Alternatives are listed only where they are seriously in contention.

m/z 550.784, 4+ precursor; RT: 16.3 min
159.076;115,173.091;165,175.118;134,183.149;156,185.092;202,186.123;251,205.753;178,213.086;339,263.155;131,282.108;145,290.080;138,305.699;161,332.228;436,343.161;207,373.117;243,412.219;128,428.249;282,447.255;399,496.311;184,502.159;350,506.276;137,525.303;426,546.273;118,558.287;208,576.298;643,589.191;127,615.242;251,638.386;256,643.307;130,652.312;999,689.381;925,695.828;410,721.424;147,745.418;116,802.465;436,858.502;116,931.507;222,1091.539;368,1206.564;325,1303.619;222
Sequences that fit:
* LKGEPLTASPDC[Carbamidomethyl]EIIEDGKK | 0.99
Mods: carbamidomethylation on C12
Molecular formula: C94H158N24O34S
Calculated mass: 2199.1093 Da
Intensity explained: 85%
Bond coverage: 13 of 19
Measured neutral mass: 2199.107 Da
Order taken from the database: L1-E4, T7-A8, G18-K20
Identified fragments: 332.228 = y3; 447.255 = y4; 576.298 = y5; 689.381 = y6; 802.465 = y7; 931.507 = y8; 1091.539 = y9; 546.273 = y9^2; 1206.564 = y10; 1303.619 = y11; 652.312 = y11^2; 695.828 = y12^2; 428.249 = b4; 525.303 = b5; 263.155 = b5^2; 638.386 = b6; 558.287 = y5-H2O; 643.307 = y11-H2O^2; 721.424 = b7-H2O; 159.076 = internal AS; 173.091 = internal TA; 185.092 = internal SP; 186.123 = internal KG; 213.086 = internal PD; 290.080 = internal C[Carbamidomethyl]E; 373.117 = internal PDC[Carbamidomethyl]; 412.219 = internal KGEP; 502.159 = internal PDC[Carbamidomethyl]E; 615.242 = internal PDC[Carbamidomethyl]EI

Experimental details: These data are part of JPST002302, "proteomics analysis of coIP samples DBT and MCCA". The origin of the sample is Mus musculus. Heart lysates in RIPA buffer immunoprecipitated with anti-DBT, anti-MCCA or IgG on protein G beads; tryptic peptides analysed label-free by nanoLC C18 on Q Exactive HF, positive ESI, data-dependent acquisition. Experimental condition: treatment: anti-MCCA antibody pull-down. The enzyme used for digestion was trypsin. The data were collected using HCD fragmentation.